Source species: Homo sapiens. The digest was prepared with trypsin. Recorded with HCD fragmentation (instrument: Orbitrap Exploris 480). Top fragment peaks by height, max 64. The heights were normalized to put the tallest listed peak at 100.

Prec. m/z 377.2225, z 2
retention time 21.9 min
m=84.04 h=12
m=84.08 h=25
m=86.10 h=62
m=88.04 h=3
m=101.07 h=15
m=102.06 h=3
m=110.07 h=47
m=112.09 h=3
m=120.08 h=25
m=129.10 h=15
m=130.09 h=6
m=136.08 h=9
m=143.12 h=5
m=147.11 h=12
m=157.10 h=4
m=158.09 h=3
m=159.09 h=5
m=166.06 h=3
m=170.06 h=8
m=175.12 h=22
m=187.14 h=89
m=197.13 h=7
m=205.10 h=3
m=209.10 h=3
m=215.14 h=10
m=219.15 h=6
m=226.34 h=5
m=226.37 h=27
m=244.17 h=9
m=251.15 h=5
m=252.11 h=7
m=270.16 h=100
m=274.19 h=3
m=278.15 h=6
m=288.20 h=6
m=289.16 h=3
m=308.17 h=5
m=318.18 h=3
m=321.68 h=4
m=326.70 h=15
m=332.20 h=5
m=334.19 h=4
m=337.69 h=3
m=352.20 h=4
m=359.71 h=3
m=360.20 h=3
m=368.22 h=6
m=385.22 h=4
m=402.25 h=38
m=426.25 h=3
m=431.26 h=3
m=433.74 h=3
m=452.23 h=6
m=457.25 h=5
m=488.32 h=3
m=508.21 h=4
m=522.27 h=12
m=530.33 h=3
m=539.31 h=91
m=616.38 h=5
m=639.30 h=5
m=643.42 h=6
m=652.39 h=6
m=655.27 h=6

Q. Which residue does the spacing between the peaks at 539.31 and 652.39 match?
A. The match is leucine or isoleucine (L/I): gap 113.08, residue mass 113.08.

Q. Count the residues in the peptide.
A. Number of residues: 7.

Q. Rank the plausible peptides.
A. TIHIGGR
Confidence: 95%
Also possible: none in contention

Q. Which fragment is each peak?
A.
* 86.10 = immonium L/I
* 110.07 = immonium H
* 112.09 = immonium R-NH3
* 158.09 = y1-NH3
* 175.12 = y1
* 187.14 = a2
* 197.13 = b2-H2O
* 215.14 = b2
* 251.15 = internal-IH
* 270.16 = y5(2+)
* 289.16 = y3
* 308.17 = internal-HIG
* 326.70 = y6(2+)
* 334.19 = b3-H2O
* 352.20 = b3
* 368.22 = precursor-H2O(2+)
* 385.22 = y4-NH3
* 402.25 = y4
* 522.27 = y5-NH3
* 539.31 = y5
* 652.39 = y6

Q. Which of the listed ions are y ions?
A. y1, y3, y4, y5 and y6.

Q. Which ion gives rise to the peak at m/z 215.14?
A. The ion observed at m/z 215.14 is b2. It represents the first 2 residues (TI), charge 1+.